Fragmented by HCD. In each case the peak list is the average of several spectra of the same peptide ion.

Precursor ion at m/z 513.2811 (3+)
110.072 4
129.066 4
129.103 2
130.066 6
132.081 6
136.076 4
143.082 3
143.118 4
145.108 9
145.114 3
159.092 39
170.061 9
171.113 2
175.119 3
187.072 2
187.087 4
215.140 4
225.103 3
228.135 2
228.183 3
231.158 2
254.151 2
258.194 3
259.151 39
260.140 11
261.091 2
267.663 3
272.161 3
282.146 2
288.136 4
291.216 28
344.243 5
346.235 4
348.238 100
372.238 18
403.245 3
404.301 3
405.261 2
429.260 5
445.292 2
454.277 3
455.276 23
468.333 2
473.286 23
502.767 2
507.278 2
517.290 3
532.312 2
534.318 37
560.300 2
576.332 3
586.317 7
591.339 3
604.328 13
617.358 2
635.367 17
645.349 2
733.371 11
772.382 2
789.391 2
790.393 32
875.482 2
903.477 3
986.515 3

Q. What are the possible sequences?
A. {"[+144.1021]-NITMEGLTWGK[+144.1021]": "almost certain, 99%"}

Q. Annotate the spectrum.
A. 143.12 int(GL-CO), 145.11 intact tag, 159.09 W immonium, 171.11 int(GL), 187.07 int(EG), 215.14 int(IT), 231.16 a1, 254.15 int(GLT-H2O), 259.15 b1, 260.14 int(TW-CO), 261.09 int(ME), 267.66 y3++, 272.16 int(GLT), 288.14 int(TW), 291.22 y1, 344.24 a2, 348.24 y2, 372.24 b2, 445.29 a3, 455.28 b3-H2O, 473.29 b3, 507.28 p-H2O+++, 517.29 y3-NH3, 534.32 y3, 576.33 a4, 586.32 b4-H2O, 604.33 b4, 617.36 y4-H2O, 635.37 y4, 733.37 b5, 772.38 b6-H2O, 790.39 b6, 875.48 a7, 903.48 b7, 986.52 b8-H2O